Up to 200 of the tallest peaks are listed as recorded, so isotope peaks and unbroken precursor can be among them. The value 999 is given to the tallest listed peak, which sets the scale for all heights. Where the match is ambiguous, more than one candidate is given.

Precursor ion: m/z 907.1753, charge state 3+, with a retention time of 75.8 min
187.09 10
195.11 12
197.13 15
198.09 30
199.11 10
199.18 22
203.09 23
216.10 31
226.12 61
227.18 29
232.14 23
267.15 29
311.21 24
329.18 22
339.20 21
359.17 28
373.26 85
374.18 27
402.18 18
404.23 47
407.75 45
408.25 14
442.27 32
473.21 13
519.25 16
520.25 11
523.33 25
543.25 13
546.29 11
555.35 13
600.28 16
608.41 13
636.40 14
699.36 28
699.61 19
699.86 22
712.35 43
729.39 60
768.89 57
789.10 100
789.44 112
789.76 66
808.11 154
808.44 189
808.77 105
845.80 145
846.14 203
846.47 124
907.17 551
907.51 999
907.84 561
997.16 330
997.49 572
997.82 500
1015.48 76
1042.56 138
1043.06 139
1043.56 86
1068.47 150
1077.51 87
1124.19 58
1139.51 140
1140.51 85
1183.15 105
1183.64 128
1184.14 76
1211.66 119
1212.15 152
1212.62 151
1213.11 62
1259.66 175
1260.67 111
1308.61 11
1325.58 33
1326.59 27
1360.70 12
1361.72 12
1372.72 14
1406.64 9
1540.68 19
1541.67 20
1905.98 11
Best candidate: ALLGPALKDAVLELNASNDRGIDVVR (low)
Labelled peaks: {"373.26": "y3", "407.75": "y7^2", "1042.56": "y19^2", "1183.15": "y22^2", "1211.66": "y23^2", "808.11": "y23^3", "845.80": "y24^3", "523.33": "b6", "636.40": "b7", "1259.66": "y24-NH3^2", "608.41": "a7", "907.17": "parent^3", "226.12": "int(GPA)", "339.20": "int(LGPA)", "473.21": "int(SNDR)", "408.25": "y7^2 13C", "808.44": "y23^3 13C", "808.77": "y23^3 13C2", "846.14": "y24^3 13C", "846.47": "y24^3 13C2", "1043.06": "y19^2 13C", "1043.56": "y19^2 13C2", "1212.15": "y23^2 13C"}

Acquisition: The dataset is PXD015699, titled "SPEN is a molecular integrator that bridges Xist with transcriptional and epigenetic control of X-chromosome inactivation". The origin of the sample is Mus musculus. Sample details: material: nuclear extract; extract: GFP-trap immunoprecipitate. Digestion: trypsin. Data were collected with HCD fragmentation on Q Exactive HF-X.